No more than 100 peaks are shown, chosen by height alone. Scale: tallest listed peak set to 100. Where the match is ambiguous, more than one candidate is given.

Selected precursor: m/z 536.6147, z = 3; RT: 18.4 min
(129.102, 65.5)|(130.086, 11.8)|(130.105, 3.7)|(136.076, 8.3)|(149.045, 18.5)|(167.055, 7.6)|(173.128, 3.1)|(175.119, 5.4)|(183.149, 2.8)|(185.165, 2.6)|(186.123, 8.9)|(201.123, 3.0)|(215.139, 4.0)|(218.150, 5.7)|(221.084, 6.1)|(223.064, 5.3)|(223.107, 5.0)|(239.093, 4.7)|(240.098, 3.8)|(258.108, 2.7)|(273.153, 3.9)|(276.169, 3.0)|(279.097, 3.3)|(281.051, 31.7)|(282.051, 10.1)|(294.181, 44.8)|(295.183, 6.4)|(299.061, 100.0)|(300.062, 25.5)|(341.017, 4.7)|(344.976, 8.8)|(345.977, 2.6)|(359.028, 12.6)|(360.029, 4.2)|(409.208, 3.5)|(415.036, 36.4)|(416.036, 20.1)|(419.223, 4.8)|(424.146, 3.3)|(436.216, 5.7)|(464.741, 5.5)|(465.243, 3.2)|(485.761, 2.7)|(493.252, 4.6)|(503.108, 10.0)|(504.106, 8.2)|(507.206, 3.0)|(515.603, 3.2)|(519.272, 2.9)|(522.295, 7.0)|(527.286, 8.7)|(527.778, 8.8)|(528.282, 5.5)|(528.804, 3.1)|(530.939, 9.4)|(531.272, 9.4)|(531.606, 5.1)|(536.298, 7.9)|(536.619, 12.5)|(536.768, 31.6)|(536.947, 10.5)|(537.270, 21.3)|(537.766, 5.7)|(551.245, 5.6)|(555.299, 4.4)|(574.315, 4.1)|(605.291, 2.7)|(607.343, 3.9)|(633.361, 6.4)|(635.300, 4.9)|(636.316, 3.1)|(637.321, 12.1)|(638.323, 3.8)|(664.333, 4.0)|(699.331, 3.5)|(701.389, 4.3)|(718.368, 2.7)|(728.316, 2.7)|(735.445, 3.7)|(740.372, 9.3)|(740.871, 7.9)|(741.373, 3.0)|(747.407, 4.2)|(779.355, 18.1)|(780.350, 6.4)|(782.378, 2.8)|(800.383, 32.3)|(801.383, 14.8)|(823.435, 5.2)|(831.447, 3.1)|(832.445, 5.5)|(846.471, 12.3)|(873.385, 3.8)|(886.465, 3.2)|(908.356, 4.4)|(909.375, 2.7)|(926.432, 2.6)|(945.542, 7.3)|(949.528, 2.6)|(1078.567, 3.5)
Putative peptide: KGSEQES[+27.9949]VKEFLAK, 35% / anything else, 65%
Neutral mass: 1606.822 Da
Labelled peaks: y1-H2O = 129.102; y1-NH3 = 130.086; y1-H2O+i = 130.105; b2 = 186.123; y2-NH3 = 201.123; y2 = 218.150; b3 = 273.153; precursor-NH3³⁺ = 530.939; precursor-NH3³⁺+i = 531.272; precursor-NH3³⁺+2i = 531.606; y5 = 607.343; y6 = 735.445; y13²⁺ = 740.372; y13²⁺+i = 740.871; y13²⁺+2i = 741.373; b8 = 873.385; y8 = 949.528; y9 = 1078.567

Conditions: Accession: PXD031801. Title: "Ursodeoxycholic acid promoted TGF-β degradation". Taxon: Mus musculus. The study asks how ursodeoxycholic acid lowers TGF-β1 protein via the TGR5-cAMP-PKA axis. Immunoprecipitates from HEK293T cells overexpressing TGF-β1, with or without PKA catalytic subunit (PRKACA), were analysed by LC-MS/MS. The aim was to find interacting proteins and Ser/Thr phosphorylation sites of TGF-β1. Digestion was done with trypsin. Acquired on Orbitrap Fusion Lumos with HCD.